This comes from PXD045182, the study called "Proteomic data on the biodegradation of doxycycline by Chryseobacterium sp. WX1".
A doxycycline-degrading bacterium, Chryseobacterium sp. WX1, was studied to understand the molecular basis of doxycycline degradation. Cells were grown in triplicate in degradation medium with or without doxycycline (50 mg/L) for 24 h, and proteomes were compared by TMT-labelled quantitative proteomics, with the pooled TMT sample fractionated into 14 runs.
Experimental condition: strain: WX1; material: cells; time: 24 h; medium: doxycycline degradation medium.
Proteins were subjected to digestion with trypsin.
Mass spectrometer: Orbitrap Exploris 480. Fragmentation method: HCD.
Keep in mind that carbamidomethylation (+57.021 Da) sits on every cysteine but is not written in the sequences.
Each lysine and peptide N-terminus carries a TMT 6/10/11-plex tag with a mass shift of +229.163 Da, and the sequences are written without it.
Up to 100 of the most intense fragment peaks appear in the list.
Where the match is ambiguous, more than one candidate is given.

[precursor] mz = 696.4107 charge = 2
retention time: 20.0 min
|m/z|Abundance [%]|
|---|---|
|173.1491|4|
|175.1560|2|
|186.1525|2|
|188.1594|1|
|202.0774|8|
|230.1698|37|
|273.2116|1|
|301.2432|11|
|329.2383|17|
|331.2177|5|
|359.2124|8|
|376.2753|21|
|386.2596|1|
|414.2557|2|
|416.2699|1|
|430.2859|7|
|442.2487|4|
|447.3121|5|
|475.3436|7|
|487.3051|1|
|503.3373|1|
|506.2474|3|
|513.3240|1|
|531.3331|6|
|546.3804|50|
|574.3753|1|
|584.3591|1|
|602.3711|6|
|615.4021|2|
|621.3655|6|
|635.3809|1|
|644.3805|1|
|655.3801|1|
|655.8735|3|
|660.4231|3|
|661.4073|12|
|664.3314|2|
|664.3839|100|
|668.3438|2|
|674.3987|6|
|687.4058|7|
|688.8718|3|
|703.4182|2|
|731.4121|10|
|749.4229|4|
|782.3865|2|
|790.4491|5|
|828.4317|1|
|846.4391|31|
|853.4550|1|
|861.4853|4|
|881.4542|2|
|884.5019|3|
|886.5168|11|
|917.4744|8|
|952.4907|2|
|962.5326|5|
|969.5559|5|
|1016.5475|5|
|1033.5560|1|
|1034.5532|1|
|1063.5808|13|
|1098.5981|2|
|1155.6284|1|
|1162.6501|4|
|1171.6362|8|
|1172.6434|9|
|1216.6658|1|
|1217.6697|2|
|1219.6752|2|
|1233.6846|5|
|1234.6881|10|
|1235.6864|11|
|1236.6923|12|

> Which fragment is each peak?
m/z 230.17: tag ion
m/z 301.24: a1+
m/z 329.24: b1+
m/z 376.28: y1+
m/z 430.29: b2+
m/z 475.34: y2+
m/z 503.34: a3+
m/z 513.32: b3-H2O+
m/z 531.33: b3+
m/z 546.38: y3+
m/z 574.38: a4+
m/z 584.36: b4-H2O+
m/z 602.37: b4+
m/z 644.38: y4-NH3+
m/z 661.41: y4+
m/z 687.41: prec-H2O++
m/z 703.42: a5+
m/z 731.41: b5+
m/z 790.45: y5+
m/z 828.43: b6-H2O+
m/z 846.44: b6+
m/z 861.49: y6+
m/z 917.47: b7+
m/z 962.53: y7+
m/z 1016.55: b8+
m/z 1063.58: y8+

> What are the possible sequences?
VTTAEN[Deamidated]AVK
ID confidence: very high

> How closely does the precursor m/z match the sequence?
Taking 696.4109 as the calculated m/z, the error equals -0.4 ppm.

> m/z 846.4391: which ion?
The ion observed at m/z 846.4391 is b6+. It represents the first 6 residues (VTTAEN), charge 1+.

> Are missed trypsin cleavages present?
Missed cleavages: none.

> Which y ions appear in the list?
y1, y2, y3, y4, y5, y6, y7 and y8.